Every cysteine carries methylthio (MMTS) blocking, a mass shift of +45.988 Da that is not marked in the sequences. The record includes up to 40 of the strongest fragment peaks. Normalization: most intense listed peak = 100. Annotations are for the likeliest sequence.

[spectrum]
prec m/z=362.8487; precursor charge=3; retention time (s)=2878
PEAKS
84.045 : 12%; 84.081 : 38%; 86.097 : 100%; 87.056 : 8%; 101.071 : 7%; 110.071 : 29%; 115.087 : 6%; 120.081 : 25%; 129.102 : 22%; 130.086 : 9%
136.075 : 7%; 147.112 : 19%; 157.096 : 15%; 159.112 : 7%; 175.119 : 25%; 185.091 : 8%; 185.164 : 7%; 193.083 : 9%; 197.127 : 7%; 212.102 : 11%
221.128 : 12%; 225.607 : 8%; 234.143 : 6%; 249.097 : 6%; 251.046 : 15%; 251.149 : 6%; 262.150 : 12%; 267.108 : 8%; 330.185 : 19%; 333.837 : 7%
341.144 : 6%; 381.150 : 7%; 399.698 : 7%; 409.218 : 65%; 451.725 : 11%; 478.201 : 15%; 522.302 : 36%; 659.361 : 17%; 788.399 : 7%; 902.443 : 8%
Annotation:
* 175.119 = y1 +R
* 262.150 = y2 +S
* 409.218 = y3 +F
* 522.302 = y4 +I
* 659.361 = y5 +H
* 330.185 = y5(2+)
* 788.399 = y6 +E
* 902.443 = y7 +N
* 451.725 = y7(2+)
* 333.837 = y8(3+) +P
* 185.091 = b2 +SP
* 157.096 = a2
* 212.102 = PN internal
* 249.097 = EH-18 internal
* 251.149 = HI internal
* 267.108 = EH internal
* 341.144 = PNE internal
* 381.150 = NEH internal
* 478.201 = PNEH internal
* 84.045 = E-18 immonium
* 86.097 = L/I immonium
* 87.056 = N immonium
* 110.071 = H immonium
* 120.081 = F immonium
Potential peptides:
- SPNEHIFSR | 99%
Mods: none
Calculated monoisotopic mass: 1085.5254 Da
Precursor mass error: -1.0 ppm
Share of listed intensity explained: 72%
Bonds covered: 8 of 8
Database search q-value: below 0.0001
Organism: Saccharomyces cerevisiae

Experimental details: The biological material was derived from Saccharomyces cerevisiae. The sample: material: whole cell lysate, affinity pulldown eluate; medium: YPD; time: mid-exponential phase. Protease: trypsin. Acquisition was done on Q Exactive.